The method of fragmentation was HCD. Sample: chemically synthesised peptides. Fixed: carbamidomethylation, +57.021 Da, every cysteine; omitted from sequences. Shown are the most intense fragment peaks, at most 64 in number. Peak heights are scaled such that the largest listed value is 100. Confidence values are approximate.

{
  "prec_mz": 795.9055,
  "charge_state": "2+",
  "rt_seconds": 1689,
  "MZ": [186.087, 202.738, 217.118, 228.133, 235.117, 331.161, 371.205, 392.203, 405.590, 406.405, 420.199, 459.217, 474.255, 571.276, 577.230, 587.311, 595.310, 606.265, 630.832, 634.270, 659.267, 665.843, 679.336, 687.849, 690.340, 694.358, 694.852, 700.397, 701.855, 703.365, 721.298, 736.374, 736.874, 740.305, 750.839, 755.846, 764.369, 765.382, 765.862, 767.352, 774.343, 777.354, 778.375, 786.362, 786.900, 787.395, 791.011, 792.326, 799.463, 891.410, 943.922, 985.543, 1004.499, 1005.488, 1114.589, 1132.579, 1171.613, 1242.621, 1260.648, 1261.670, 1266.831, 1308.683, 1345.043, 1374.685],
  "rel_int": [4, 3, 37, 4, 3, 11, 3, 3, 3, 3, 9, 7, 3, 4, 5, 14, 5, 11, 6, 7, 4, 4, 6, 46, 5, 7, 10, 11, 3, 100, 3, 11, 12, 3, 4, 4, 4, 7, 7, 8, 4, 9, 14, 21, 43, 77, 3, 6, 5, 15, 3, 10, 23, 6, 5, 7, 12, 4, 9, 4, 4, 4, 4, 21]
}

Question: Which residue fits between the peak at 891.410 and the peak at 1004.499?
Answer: A residue mass of 113.084, that of leucine or isoleucine (L/I), matches the observed gap of 113.089.

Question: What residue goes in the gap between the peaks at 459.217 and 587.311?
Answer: Subtraction gives 128.094, which matches the residue mass of lysine (K) (128.095).

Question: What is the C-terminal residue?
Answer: It is threonine (T).

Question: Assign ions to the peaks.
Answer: 186.087 is b2; 217.118 is y2; 235.117 is int. PH; 331.161 is y3; 371.205 is int. KQN; 392.203 is a4; 420.199 is b4; 459.217 is y4; 587.311 is y5; 606.265 is b6; 630.832 is b11^2+; 679.336 is b12-17^2+; 687.849 is b12^2+; 694.358 is y12-18^2+; 694.852 is y12-17^2+; 700.397 is y6; 703.365 is y12^2+; 736.374 is b13^2+; 736.874 is b13^2+ 13C; 786.900 is precursor-18^2+; 787.395 is precursor-17^2+; 799.463 is y7; 891.410 is b8; 985.543 is y8; 1004.499 is b9; 1114.589 is y9; 1132.579 is b10; 1171.613 is y10; 1242.621 is b11-18; 1260.648 is b11; 1308.683 is y11; 1374.685 is b12

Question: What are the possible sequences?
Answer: ANPHGEWVLKQNPT
How sure: very high

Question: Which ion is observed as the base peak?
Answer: m/z 703.365 corresponds to y12^2+, i.e. the last 12 residues (PHGEWVLKQNPT), charge 2+.

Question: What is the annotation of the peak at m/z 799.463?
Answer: m/z 799.463 corresponds to y7, i.e. the last 7 residues (VLKQNPT), charge 1+.